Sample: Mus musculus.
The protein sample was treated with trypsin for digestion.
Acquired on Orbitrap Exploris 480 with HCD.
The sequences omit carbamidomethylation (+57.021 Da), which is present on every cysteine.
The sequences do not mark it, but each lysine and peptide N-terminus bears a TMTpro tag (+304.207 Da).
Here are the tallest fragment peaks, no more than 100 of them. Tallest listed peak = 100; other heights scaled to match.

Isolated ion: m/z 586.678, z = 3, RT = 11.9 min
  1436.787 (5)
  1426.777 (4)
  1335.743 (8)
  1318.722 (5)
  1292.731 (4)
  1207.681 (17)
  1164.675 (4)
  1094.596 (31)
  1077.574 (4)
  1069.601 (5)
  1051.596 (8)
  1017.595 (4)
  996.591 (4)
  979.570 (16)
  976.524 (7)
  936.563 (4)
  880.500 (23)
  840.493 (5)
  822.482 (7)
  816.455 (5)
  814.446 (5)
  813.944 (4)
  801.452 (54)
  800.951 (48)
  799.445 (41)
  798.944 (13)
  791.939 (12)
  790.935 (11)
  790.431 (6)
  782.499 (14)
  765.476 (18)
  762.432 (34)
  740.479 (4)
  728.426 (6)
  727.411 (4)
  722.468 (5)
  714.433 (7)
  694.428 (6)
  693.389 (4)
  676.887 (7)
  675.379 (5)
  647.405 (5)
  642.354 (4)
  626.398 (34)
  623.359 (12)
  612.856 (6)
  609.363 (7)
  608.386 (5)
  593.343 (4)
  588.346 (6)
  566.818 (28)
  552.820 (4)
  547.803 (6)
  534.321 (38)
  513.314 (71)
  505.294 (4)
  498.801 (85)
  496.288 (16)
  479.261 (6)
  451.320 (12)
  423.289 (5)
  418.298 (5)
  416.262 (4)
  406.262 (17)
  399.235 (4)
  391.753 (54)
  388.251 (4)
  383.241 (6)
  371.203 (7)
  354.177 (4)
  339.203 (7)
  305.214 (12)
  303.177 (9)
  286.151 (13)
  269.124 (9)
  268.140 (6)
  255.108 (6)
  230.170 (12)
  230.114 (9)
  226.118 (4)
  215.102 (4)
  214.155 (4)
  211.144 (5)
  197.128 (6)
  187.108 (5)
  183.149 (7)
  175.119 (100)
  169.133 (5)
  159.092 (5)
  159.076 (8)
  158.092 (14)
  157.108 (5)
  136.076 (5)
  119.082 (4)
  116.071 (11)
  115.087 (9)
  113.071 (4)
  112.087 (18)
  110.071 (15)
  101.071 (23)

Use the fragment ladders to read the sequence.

The 3+ precursor ion, m/z 586.678, has neutral mass 1757.012 Da.

Reading from the C-terminal end, the y series starts at water plus a proton (19.018):
y1 175.119: +156.101 = R
y2 303.177: +128.058 = Q
y3 416.262: +113.085 = L/I
y4 513.314: +97.052 = P
y5 626.398: +113.084 = L/I
y6 782.499: +156.101 = R
y8 996.591: +214.092 = a gap consistent with D + V
Interval from the last y ion to the full peptide (MH+): 761.43 = a gap, left open

In the b series, reading runs from the N-terminus and begins at a proton (1.007):
b1 406.262: +405.255 = T with the terminal +304.21
b2 534.321: +128.059 = Q
b3 647.405: +113.084 = L/I
b4 762.432: +115.027 = D
b6 976.524: +214.092 = a gap consistent with D + V

Sequence with mass gaps: TQLD[214.092 Da]RLPLQR. L = Leu or Ile.

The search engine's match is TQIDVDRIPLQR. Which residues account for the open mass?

214.092 = VD (calculated 214.095)
Whole peptide: calculated 1757.012 Da, measured 1757.012.

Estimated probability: 99%
Matched peaks:
175.119: y1
498.801: y8(2+)
513.314: y4
391.753: y6(2+)
534.321: b2
762.432: b4
626.398: y5
1094.596: y9-NH3
566.818: b7(2+)
880.500: y7-NH3
101.071: Imm-Q
765.476: y6-NH3
112.087: Imm-R-NH3
406.262: b1
1207.681: y10-NH3
496.288: y4-NH3
979.570: y8-NH3
782.499: y6
158.092: y1-NH3
286.151: y2-NH3
623.359: b8(2+)
305.214: cleaved tag
303.177: y2
1335.743: y11-NH3
183.149: internal-IP-CO
371.203: internal-VDR
676.887: y11(2+)
976.524: b6
339.203: internal-PLQ
728.426: b10(2+)
383.241: y6-NH3(2+)
547.803: y9-NH3(2+)
612.856: y10(2+)
211.144: internal-IP
157.108: y1-H2O
647.405: b3
187.108: internal-DV-CO
399.235: y3-NH3
996.591: y8
215.102: internal-DV
416.262: y3